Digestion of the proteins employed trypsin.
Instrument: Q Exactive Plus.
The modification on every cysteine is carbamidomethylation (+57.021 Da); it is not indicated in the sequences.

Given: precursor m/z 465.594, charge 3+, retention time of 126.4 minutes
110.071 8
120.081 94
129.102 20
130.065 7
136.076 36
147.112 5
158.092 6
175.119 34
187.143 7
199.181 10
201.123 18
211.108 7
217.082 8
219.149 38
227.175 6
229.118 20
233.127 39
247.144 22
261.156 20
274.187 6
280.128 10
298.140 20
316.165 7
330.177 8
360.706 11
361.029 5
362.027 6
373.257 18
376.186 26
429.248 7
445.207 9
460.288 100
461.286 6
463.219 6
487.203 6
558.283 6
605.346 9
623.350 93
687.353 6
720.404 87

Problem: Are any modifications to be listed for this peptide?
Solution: No, none to report.

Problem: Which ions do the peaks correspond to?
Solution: 120.081 -> imm. F, 136.076 -> imm. Y, 158.092 -> y1-NH3, 175.119 -> y1, 201.123 -> SL internal, 211.108 -> VE-H2O internal, 219.149 -> a2, 229.118 -> VE internal, 247.144 -> b2, 274.187 -> y2, 360.706 -> y6++, 373.257 -> y3, 376.186 -> b3, 460.288 -> y4, 605.346 -> y5-H2O, 623.350 -> y5, 720.404 -> y6

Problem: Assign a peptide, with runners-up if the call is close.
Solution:
1. FVEVSLPYSVVR (prob. 0.99)

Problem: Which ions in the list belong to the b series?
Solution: b2 and b3.

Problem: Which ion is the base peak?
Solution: Ion: y4. m/z: 460.288. Corresponds to the last 4 residues (SVVR), charge 1+.

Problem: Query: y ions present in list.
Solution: y1, y2, y3, y4, y5 and y6.